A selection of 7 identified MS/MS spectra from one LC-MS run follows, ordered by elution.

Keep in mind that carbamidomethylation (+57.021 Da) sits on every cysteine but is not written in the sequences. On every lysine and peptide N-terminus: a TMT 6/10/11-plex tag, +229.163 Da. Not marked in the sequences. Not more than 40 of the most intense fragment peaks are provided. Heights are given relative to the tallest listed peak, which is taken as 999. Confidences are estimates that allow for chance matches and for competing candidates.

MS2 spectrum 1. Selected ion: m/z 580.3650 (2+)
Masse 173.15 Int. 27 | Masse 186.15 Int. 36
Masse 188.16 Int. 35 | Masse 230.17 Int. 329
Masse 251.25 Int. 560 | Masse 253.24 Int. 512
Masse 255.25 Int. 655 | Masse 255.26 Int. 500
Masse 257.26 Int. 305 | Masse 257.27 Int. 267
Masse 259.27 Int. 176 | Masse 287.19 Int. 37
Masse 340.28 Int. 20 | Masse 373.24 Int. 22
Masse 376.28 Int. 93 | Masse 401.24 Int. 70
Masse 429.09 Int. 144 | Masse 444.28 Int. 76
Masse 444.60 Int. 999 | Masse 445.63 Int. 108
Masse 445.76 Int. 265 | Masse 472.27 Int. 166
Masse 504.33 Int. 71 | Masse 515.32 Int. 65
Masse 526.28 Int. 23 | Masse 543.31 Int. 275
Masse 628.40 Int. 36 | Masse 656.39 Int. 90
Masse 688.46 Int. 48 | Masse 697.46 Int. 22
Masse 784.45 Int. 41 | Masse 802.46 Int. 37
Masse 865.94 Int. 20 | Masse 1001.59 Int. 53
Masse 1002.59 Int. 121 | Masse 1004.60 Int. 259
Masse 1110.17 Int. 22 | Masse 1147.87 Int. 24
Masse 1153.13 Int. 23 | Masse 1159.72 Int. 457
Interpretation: GNAAIQK
Confidence: 90%
Molecular formula: C45[13C]8H92N12[15N]2O14 | Stretches of unproven order: none
Peak assignments: 376.28 -> y1 +K; 504.33 -> y2 +Q; 688.46 -> y4 +AI; 287.19 -> b1 +G; 401.24 -> b2 +N; 472.27 -> b3 +A; 543.31 -> b4 +A; 656.39 -> b5 +I; 784.45 -> b6 +Q; 526.28 -> b4-NH3; 373.24 -> a2; 444.28 -> a3; 515.32 -> a4; 628.40 -> a5; 1159.72 -> p; 230.17 -> whole tag

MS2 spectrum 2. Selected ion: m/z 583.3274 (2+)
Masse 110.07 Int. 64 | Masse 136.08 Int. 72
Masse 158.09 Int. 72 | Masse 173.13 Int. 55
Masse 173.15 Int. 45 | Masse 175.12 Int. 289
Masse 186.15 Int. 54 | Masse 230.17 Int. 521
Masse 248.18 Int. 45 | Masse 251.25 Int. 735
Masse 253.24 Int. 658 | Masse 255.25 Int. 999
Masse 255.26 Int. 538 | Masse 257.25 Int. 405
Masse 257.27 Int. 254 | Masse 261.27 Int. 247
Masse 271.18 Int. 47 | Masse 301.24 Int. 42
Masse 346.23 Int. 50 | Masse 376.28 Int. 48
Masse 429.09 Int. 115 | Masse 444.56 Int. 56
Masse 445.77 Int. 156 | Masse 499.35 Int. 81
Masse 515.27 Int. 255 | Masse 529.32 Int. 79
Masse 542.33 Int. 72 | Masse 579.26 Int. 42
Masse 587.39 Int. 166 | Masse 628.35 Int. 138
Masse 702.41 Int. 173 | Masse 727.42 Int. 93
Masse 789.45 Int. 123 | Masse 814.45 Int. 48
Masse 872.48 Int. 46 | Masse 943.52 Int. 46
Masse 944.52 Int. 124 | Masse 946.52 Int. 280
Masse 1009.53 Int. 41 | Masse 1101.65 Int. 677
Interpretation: M(ox)SDIVSLR
Confidence: 85%
Molecular formula: C46[13C]4H89N12[15N]O16S | Species: Cyprinodon variegatus | Stretches of unproven order: I4-L7
Peak assignments: 175.12 -> y1 +R; 587.39 -> y5; 702.41 -> y6 +D; 789.45 -> y7 +S; 579.26 -> b3 +M(ox)SD; 158.09 -> y1-NH3; 271.18 -> y2-NH3; 515.27 -> b3-CH4SO; 628.35 -> b4-CH4SO; 727.42 -> b5-CH4SO; 814.45 -> b6-CH4SO; 230.17 -> whole tag

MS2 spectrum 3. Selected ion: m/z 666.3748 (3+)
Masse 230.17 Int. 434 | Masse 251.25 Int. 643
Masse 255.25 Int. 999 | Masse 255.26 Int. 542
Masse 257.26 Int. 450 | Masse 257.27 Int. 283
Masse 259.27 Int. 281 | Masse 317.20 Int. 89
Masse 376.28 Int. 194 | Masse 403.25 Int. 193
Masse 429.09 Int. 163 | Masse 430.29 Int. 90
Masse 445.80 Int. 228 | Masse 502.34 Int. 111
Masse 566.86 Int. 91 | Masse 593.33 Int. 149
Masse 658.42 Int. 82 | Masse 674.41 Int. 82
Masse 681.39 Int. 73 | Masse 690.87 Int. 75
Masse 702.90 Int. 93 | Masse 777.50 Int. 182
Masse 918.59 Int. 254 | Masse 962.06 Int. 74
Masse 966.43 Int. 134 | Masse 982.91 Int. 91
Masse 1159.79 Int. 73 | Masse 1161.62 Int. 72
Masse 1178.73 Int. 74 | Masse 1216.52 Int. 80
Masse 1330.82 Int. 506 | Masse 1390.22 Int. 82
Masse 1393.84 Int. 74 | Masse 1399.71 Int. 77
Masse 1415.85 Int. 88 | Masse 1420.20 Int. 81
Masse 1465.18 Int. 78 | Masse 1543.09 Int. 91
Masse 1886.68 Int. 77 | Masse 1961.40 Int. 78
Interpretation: KMSLIEEDGCK
Confidence: 98%
Molecular formula: C77[13C]12H152N17[15N]3O26S2 | Species: Cyprinodon variegatus | Stretches of unproven order: K1-S3, E6-D8, G9-C10
Peak assignments: 376.28 -> y1 +K; 593.33 -> y3 +GC; 966.43 -> y6 +EED; 403.25 -> b3^2+ +KMS; 918.59 -> b4 +L; 702.90 -> b8^2+; 777.50 -> a3; 230.17 -> whole tag

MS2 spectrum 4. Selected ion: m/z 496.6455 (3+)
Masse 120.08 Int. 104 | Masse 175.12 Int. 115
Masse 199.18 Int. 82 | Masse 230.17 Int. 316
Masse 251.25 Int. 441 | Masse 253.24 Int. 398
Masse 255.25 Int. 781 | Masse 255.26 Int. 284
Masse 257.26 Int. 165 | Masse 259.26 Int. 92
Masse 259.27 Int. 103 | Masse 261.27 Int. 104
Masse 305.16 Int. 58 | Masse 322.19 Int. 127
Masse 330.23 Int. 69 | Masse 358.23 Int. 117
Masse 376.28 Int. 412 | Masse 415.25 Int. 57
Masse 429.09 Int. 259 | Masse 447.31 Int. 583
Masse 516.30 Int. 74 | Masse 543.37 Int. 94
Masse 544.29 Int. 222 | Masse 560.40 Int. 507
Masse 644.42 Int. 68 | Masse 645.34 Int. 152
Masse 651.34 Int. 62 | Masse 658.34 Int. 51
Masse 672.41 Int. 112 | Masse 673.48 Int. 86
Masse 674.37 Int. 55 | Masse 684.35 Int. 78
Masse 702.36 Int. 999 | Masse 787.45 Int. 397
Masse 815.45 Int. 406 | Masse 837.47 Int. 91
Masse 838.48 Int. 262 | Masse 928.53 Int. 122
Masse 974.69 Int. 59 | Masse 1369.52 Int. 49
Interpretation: QGETGLLLAK
Confidence: 99%
Molecular formula: C61[13C]8H120N14[15N]2O19 | Species: Cyprinodon variegatus | Stretches of unproven order: none
Peak assignments: 376.28 -> y1 +K; 447.31 -> y2 +A; 560.40 -> y3 +L; 673.48 -> y4 +L; 358.23 -> b1 +Q; 415.25 -> b2 +G; 544.29 -> b3 +E; 645.34 -> b4 +T; 702.36 -> b5 +G; 815.45 -> b6 +L; 928.53 -> b7 +L; 543.37 -> y3-NH3; 684.35 -> b5-H2O; 330.23 -> a1; 516.30 -> a3; 674.37 -> a5; 787.45 -> a6; 230.17 -> whole tag

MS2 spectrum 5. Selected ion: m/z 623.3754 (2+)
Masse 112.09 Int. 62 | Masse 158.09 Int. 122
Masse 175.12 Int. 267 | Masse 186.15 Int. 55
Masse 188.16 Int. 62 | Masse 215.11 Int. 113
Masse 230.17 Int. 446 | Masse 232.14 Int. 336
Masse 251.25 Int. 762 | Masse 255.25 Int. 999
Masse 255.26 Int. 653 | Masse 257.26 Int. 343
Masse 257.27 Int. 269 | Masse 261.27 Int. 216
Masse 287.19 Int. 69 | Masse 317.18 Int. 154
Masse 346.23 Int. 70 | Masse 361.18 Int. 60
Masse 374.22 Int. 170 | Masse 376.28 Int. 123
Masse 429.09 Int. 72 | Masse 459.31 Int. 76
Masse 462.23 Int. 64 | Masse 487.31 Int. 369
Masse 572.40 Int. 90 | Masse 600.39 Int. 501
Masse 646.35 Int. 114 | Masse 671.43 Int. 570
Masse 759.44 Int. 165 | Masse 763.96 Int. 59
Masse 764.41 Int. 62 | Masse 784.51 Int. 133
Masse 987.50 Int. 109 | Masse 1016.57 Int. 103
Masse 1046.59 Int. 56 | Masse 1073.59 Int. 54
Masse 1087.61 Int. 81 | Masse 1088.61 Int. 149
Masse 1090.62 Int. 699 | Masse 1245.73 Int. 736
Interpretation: GSLLAITEGR
Confidence: 99%
Molecular formula: C51[13C]4H97N14[15N]O17 | Stretches of unproven order: none
Peak assignments: 175.12 -> y1 +R; 232.14 -> y2 +G; 361.18 -> y3 +E; 462.23 -> y4 +T; 646.35 -> y6 +AI; 759.44 -> y7 +L; 287.19 -> b1 +G; 374.22 -> b2 +S; 487.31 -> b3 +L; 600.39 -> b4 +L; 671.43 -> b5 +A; 784.51 -> b6 +I; 158.09 -> y1-NH3; 215.11 -> y2-NH3; 346.23 -> a2; 459.31 -> a3; 572.40 -> a4; 1245.73 -> p; 112.09 -> imm R-NH3; 230.17 -> whole tag

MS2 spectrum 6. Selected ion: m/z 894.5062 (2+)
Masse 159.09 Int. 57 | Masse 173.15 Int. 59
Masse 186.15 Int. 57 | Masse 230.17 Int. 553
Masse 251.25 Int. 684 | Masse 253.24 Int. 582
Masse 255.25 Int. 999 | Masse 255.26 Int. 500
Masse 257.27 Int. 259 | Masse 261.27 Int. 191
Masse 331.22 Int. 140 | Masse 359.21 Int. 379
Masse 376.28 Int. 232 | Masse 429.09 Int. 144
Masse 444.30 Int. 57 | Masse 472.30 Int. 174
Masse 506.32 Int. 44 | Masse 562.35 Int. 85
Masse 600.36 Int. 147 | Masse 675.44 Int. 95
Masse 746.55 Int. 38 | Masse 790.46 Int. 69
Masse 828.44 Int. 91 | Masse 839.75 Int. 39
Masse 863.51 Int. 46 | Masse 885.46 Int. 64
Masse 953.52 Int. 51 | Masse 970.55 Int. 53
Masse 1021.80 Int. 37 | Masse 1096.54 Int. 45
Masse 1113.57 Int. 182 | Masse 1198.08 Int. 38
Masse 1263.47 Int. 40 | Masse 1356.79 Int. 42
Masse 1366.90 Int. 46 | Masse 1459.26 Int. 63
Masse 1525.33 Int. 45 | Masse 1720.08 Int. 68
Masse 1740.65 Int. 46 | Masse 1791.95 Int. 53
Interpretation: ELQNNGIDLWK
Confidence: 99%
Molecular formula: C75[13C]8H132N18[15N]2O23 | Species: Cyprinodon variegatus | Stretches of unproven order: none
Peak assignments: 376.28 -> y1 +K; 562.35 -> y2 +W; 675.44 -> y3 +L; 790.46 -> y4 +D; 359.21 -> b1 +E; 472.30 -> b2 +L; 600.36 -> b3 +Q; 828.44 -> b5 +NN; 885.46 -> b6 +G; 1113.57 -> b8 +ID; 1096.54 -> b8-NH3; 331.22 -> a1; 444.30 -> a2; 159.09 -> imm W; 230.17 -> whole tag

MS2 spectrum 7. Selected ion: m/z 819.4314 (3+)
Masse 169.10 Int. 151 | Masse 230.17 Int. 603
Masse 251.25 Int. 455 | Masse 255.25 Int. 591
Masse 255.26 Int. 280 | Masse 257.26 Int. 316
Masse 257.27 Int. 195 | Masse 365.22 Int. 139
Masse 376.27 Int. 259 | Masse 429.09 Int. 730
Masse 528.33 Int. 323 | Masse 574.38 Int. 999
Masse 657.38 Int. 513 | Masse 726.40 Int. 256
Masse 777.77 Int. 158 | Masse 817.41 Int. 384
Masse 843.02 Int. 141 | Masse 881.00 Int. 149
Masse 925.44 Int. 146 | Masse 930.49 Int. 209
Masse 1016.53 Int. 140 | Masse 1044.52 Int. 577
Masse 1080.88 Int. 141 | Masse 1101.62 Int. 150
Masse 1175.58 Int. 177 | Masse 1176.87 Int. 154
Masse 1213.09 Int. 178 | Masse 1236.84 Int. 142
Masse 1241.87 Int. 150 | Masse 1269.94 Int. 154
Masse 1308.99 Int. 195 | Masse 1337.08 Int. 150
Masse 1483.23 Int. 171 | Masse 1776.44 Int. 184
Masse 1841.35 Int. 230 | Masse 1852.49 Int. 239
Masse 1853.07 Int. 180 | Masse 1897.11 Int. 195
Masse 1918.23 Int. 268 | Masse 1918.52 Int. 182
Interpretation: AQVECLNMPPPAVMDPTK
Confidence: 90%
Molecular formula: C101[13C]8H180N24[15N]2O31S3 | Species: Cyprinodon variegatus | Stretches of unproven order: A1-V3, P9-D15, P16-T17
Peak assignments: 376.27 -> y1 +K; 574.38 -> y3 +PT; 528.33 -> b3 +AQV; 657.38 -> b4 +E; 817.41 -> b5 +C; 930.49 -> b6 +L; 1044.52 -> b7 +N; 1175.58 -> b8 +M; 1016.53 -> a7; 365.22 -> internal-PPAV; 230.17 -> whole tag

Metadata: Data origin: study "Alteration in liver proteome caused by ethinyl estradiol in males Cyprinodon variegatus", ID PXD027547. The origin of the sample is Cyprinodon variegatus. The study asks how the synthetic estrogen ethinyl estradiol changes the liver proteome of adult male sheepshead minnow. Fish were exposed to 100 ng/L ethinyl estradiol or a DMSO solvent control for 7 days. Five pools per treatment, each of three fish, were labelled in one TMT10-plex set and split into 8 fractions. Proteolysis: trypsin. Measurements were performed with LTQ Orbitrap Elite as the instrument.